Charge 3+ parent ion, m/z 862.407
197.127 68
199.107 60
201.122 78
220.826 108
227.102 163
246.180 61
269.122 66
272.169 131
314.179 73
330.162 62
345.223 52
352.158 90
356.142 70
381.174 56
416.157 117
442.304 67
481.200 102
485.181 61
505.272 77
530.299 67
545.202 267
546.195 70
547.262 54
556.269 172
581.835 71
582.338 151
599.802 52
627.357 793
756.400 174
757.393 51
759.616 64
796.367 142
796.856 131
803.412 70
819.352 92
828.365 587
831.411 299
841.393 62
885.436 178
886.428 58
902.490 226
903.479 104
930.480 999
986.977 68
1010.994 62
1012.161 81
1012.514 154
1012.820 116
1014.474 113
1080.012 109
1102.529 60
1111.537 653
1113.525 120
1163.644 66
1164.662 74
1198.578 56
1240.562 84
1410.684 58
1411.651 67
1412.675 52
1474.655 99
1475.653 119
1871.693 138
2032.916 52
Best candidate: YPDRWIVPGGGM(+15.99)EPEEEPGGAAVR
Estimated confidence: 0.90
Runners-up: -
Modified residues: oxidation on M12
Molecular formula: C113H169N31O37S
Theoretical neutral mass: 2584.2016 Da
Share of listed intensity explained: 65%
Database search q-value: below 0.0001
Observed mass: 2584.199 Da
Peak assignments:
197.127  int. VP
199.107  int. EP-CO
227.102  int. EP
269.122  int. PGGG
314.179  y7(2+)
345.223  y3
356.142  int. EPE
416.157  int. PGGGM(+15.99)
505.272  b8-H2O(2+)
530.299  y6
545.202  int. PGGGM(+15.99)E
547.262  y11-H2O(2+)
556.269  y11(2+)
599.802  b11(2+)
627.357  y7
756.400  y8
796.367  y17-CH4SO(2+)
803.412  a6
819.352  y17-H2O(2+)
828.365  y17(2+)
831.411  b6
885.436  y9
930.480  b7
1014.474  y10
1111.537  y11
1198.578  b11
1240.562  y12
1474.655  b13
1475.653  b13+i

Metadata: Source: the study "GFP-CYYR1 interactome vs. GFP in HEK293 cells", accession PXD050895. Material from Homo sapiens was analysed. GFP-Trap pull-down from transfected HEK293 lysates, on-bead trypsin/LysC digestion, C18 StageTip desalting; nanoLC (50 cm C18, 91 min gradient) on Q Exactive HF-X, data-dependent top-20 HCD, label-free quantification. Sample details: strain: HEK293; material: cell lysate; extract: GFP-Trap affinity pull-down. Protease for the digest: trypsin. These are HCD spectra acquired on Q Exactive HF-X.